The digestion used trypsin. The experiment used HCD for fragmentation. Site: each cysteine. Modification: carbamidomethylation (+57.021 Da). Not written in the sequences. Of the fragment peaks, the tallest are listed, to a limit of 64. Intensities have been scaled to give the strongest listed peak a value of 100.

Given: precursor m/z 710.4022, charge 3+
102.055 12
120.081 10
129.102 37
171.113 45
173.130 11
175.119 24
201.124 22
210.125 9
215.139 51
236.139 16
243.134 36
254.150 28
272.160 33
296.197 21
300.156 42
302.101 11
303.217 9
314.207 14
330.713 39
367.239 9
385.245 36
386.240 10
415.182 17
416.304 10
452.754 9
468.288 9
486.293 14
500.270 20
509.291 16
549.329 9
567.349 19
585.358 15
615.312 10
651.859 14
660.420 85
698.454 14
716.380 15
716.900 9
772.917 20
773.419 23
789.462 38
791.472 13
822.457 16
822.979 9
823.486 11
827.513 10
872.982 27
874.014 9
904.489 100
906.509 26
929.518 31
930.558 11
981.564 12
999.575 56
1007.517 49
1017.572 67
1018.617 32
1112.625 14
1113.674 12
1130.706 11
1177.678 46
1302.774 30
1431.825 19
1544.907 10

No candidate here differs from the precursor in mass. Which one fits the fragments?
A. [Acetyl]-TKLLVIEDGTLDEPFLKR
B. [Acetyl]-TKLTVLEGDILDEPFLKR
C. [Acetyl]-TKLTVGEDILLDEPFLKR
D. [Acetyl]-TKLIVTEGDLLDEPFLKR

Answer: B, [Acetyl]-TKLTVLEGDILDEPFLKR.

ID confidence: confident, 99%
Assigned peaks: [(102.055, "imm. E"), (120.081, "imm. F"), (173.130, "internal-TV-CO"), (175.119, "y1"), (201.124, "internal-TV"), (215.139, "internal-LT"), (243.134, "internal-LE"), (254.150, "b2-H2O"), (272.160, "b2"), (296.197, "internal-LTV-H2O"), (300.156, "internal-LEG"), (302.101, "internal-EGD"), (303.217, "y2"), (314.207, "internal-LTV"), (330.713, "y5²⁺"), (367.239, "b3-H2O"), (385.245, "b3"), (415.182, "internal-LEGD"), (416.304, "y3"), (452.754, "y7²⁺"), (468.288, "b4-H2O"), (486.293, "b4"), (500.270, "b9²⁺"), (509.291, "y8²⁺"), (567.349, "b5-H2O"), (585.358, "b5"), (651.859, "y11²⁺"), (660.420, "y5"), (698.454, "b6"), (716.380, "y12²⁺"), (772.917, "y13²⁺"), (773.419, "y13²⁺ isotope"), (789.462, "y6"), (822.457, "y14²⁺"), (872.982, "y15²⁺"), (904.489, "y7"), (929.518, "y16²⁺"), (999.575, "y8-H2O"), (1017.572, "y8"), (1112.625, "b10")]